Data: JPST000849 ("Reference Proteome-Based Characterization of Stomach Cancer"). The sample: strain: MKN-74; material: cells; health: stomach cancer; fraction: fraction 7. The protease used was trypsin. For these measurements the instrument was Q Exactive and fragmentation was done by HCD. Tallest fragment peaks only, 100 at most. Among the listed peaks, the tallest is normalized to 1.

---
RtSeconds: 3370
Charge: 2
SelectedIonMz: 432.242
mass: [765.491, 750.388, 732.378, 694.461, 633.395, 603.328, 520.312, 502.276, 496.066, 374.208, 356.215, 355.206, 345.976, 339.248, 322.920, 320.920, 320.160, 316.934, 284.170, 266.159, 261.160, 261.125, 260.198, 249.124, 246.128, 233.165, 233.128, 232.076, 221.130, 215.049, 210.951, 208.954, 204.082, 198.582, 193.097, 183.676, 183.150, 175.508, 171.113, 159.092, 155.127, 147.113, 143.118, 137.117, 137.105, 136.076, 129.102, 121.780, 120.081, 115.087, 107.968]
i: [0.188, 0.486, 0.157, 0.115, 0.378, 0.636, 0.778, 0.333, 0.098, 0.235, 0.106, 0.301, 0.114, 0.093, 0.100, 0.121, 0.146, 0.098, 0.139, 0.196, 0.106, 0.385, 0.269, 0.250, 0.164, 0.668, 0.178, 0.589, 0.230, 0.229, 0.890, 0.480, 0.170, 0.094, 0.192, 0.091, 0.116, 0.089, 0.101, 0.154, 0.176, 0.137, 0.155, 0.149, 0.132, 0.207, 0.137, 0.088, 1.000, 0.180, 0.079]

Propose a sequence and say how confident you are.
IFTFAEK[Label:13C(6)15N(2)]
How sure: high

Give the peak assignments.
| m/z | ion |
|---|---|
| 120.081 | F immonium |
| 137.117 | y1-H2O |
| 155.127 | y1 |
| 233.165 | a2 |
| 261.160 | b2 |
| 266.159 | y2-H2O |
| 284.170 | y2 |
| 320.160 | internal TFA |
| 355.206 | y3 |
| 502.276 | y4 |
| 603.328 | y5 |
| 732.378 | y6-H2O |
| 750.388 | y6 |

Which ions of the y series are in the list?
y1, y2, y3, y4, y5 and y6.

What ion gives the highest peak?
Peak at m/z 120.081, assigned F immonium: the immonium ion of phenylalanine.

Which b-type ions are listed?
b2.